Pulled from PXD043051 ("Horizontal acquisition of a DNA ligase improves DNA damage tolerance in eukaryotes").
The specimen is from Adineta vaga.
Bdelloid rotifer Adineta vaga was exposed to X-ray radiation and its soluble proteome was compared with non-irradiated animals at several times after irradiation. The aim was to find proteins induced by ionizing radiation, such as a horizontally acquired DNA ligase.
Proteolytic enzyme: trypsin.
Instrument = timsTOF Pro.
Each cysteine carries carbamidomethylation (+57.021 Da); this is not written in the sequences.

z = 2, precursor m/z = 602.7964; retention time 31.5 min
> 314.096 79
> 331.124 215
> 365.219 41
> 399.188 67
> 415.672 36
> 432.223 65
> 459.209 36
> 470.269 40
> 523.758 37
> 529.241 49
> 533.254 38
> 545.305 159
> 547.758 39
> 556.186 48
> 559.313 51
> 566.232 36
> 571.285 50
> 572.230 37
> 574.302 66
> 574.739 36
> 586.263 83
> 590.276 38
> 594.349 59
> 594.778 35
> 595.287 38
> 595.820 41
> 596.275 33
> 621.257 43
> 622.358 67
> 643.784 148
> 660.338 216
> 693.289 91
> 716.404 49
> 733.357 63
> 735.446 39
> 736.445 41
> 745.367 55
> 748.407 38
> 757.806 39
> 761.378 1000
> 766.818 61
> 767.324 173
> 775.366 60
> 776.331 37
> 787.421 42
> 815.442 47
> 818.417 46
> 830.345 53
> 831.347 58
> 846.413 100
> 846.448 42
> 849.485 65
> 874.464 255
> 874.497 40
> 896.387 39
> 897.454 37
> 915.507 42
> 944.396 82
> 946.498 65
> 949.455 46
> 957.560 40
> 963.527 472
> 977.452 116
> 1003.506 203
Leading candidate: SNEITDLEQR
Estimated confidence: 99%
Other candidates: n/a
PTMs: none | Residues the ladder does not order: S1-N2, E8-R10
Fragment matches: 432.223 is y3, 545.305 is y4, 660.338 is y5, 761.378 is y6, 874.464 is y7, 1003.506 is y8, 331.124 is b3, 314.096 is b3-NH3, 459.209 is EITD internal